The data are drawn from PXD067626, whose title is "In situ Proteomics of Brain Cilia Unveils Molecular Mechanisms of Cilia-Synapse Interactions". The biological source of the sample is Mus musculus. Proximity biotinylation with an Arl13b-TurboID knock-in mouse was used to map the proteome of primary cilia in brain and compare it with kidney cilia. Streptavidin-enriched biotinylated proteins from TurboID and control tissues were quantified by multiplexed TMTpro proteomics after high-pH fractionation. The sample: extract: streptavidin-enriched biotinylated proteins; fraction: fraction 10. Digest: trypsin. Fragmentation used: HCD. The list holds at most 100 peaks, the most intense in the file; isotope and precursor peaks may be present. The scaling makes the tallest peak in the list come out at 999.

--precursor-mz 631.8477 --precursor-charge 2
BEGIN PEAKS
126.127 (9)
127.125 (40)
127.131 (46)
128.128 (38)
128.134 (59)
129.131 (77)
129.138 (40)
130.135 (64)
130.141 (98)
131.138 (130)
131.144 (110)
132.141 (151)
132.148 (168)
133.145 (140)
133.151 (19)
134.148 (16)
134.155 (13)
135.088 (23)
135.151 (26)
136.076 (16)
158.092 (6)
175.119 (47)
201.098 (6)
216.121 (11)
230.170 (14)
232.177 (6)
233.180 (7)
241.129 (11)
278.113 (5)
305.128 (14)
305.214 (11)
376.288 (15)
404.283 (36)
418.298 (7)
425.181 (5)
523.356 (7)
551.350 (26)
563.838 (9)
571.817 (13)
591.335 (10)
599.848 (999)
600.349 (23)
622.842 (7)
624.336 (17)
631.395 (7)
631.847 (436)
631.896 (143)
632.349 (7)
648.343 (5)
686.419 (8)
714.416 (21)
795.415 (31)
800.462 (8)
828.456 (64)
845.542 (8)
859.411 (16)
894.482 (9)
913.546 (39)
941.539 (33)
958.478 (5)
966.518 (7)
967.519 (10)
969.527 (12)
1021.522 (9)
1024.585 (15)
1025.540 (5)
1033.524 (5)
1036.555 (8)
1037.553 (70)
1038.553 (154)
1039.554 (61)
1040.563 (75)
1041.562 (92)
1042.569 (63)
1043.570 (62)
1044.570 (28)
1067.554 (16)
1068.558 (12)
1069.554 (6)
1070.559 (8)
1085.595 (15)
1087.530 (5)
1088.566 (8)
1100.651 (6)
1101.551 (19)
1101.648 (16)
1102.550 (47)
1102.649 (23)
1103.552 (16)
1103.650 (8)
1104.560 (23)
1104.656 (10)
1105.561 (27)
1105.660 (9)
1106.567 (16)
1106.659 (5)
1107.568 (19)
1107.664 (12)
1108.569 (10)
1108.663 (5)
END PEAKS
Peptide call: [TMTpro]-VFYNIM[Oxidation]R
Confidence: highly likely, 90%
Lower-ranked matches: none
PTMs: a TMTpro tag on the N-terminus and oxidation on M6; Monoisotopic mass: 1261.6814 Da; Mass error: -0.4 ppm; Bond coverage: 6 of 6; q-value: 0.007; Protein: Epoxide hydrolase 1 (Ephx1, Q9D379)
Identified fragments: 175.12 = y1; 859.41 = y6; 404.28 = b1; 551.35 = b2; 714.42 = b3; 828.46 = b4; 941.54 = b5; 1088.57 = b6; 158.09 = y1-17; 305.13 = y2-17; 648.34 = y5-64; 795.42 = y6-64; 1070.56 = b6-18; 376.29 = a1; 523.36 = a2; 686.42 = a3; 800.46 = a4; 913.55 = a5; 599.85 = precursor-64^2+; 622.84 = precursor-18^2+; 631.85 = precursor^2+; 136.08 = imm. Y; 305.21 = cleaved tag; 126.13 = reporter; 127.13 = reporter; 127.13 = reporter; 128.13 = reporter; 128.13 = reporter; 129.13 = reporter; 129.14 = reporter; 130.14 = reporter; 130.14 = reporter; 131.14 = reporter; 131.14 = reporter; 132.14 = reporter; 132.15 = reporter; 133.15 = reporter; 133.15 = reporter; 134.15 = reporter; 134.16 = reporter; 135.15 = reporter; 600.35 = precursor-64^2+ 13C; 632.35 = precursor^2+ 13C